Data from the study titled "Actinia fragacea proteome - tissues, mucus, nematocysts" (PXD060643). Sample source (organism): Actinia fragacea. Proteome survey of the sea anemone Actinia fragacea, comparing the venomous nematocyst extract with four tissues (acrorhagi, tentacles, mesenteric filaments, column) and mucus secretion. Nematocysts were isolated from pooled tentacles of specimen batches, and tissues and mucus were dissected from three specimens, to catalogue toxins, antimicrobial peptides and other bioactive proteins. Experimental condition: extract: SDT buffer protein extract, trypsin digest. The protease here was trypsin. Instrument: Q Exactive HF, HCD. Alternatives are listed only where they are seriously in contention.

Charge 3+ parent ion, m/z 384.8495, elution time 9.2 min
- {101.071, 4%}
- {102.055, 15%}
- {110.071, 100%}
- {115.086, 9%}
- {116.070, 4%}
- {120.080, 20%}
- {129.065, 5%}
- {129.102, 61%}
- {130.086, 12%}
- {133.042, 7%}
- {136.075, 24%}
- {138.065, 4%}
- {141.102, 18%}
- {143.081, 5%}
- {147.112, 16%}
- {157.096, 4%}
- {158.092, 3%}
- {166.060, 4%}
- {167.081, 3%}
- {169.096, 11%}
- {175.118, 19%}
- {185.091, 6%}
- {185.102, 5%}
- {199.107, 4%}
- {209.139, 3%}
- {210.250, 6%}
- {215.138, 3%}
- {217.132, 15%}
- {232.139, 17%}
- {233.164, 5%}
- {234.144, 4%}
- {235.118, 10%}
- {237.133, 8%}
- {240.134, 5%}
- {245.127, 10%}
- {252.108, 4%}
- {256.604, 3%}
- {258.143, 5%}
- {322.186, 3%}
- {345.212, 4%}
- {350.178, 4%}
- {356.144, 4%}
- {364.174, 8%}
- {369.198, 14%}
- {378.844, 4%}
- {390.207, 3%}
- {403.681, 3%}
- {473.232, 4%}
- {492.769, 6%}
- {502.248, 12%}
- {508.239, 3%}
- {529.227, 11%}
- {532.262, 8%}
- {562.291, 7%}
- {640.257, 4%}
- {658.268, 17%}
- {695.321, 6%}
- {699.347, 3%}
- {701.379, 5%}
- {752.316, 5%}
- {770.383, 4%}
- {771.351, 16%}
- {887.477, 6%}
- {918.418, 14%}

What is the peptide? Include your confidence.
1) HPFIEC[Carbamidomethyl]HGR (confidence 0.99)

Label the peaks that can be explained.
* 102.06 = Imm-E
* 110.07 = Imm-H
* 120.08 = Imm-F
* 133.04 = Imm-C(cam)
* 158.09 = y_1-NH3
* 175.12 = y_1
* 185.10 = y_3++
* 217.13 = internal PF-CO
* 232.14 = y_2
* 235.12 = b_2
* 245.13 = internal PF
* 256.60 = y_4-NH3++
* 364.17 = b_3-H2O
* 369.20 = y_3
* 378.84 = p-H2O+++
* 508.24 = y_8++
* 529.23 = y_4
* 640.26 = y_5-H2O
* 658.27 = y_5
* 771.35 = y_6
* 918.42 = y_7

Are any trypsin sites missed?
Missed sites: 0.

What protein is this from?
Collagen alpha-2(IV) chain-like (LOC116303472, A0A6P8IPT2, Actinia tenebrosa), residues 1602 to 1610.

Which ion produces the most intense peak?
At m/z 110.071: Imm-H, corresponding to the immonium ion of histidine.